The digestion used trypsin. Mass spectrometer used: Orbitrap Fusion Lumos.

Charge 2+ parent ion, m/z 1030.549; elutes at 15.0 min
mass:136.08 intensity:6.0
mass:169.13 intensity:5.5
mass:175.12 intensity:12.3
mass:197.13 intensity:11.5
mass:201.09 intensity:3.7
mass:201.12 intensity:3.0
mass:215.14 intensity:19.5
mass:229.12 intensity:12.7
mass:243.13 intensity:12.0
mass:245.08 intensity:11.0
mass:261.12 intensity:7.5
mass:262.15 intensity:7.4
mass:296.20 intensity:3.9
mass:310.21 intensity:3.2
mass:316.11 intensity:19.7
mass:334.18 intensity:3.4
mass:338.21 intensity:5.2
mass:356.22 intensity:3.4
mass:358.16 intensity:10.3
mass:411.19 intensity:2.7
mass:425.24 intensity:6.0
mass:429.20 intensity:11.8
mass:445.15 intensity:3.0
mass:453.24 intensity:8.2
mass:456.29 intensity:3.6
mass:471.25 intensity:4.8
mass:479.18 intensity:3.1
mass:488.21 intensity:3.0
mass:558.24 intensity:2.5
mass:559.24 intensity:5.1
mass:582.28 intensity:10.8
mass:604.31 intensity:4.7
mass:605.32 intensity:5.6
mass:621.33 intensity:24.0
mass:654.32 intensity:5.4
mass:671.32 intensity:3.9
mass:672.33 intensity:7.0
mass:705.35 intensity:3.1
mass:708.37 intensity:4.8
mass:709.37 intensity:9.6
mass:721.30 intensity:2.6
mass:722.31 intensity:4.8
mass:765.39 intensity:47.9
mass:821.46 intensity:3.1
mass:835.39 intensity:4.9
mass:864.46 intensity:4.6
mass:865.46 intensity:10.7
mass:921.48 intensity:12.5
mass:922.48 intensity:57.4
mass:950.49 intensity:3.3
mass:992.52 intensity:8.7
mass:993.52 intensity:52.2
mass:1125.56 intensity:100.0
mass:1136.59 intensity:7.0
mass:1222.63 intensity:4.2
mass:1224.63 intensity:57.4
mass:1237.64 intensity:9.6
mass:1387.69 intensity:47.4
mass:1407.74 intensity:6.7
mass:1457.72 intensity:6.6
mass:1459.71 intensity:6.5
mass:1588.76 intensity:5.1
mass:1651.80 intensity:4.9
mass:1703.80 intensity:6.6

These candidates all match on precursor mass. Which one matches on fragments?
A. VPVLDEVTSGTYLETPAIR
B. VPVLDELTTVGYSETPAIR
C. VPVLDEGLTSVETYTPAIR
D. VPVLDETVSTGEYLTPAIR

C.

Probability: 99%
What each peak is: {"136.08": "imm Y", "169.13": "a2", "175.12": "y1", "197.13": "b2", "296.20": "b3", "456.29": "y4", "821.46": "y7", "950.49": "y8", "993.52": "b10-H2O", "1136.59": "y10", "1237.64": "y11", "1407.74": "y13", "1651.80": "y15"}